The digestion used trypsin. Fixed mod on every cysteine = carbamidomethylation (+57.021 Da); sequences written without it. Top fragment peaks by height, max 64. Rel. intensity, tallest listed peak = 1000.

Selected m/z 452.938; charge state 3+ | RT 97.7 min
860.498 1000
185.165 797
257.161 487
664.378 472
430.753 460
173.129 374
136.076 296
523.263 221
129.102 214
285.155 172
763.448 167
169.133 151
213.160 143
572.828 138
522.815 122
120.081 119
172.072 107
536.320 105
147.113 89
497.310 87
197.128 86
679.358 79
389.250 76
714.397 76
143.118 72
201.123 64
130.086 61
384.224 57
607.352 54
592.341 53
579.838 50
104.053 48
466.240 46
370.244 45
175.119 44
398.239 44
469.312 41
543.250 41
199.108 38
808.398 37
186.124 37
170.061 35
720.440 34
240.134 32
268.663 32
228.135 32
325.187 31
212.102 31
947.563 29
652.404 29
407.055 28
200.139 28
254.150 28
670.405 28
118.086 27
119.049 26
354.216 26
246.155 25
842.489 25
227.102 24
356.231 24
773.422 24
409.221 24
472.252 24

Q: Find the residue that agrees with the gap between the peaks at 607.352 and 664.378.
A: The match is glycine (G): gap 57.026, residue mass 57.021.

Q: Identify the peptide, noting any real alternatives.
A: VIGGGLPVGAFGGKK [high, 99%]

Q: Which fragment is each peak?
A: y1 (147.11); y4 (389.25); y5 (536.32); y5^2+ (268.66); y6 (607.35); y7 (664.38); y8 (763.45); y9 (860.50); y9^2+ (430.75); y13^2+ (572.83); b2 (213.16); b5 (384.22); b6 (497.31); y1-H2O (129.10); y1-NH3 (130.09); a2 (185.17); a5 (356.23); a6 (469.31); internal-PV-CO (169.13); internal-GGG (172.07); internal-GK (186.12); internal-PV (197.13); internal-IGG (228.14); internal-PVG (254.15); internal-IGGG (285.16); internal-GGLP (325.19); internal-PVGAF (472.25); imm(F) (120.08)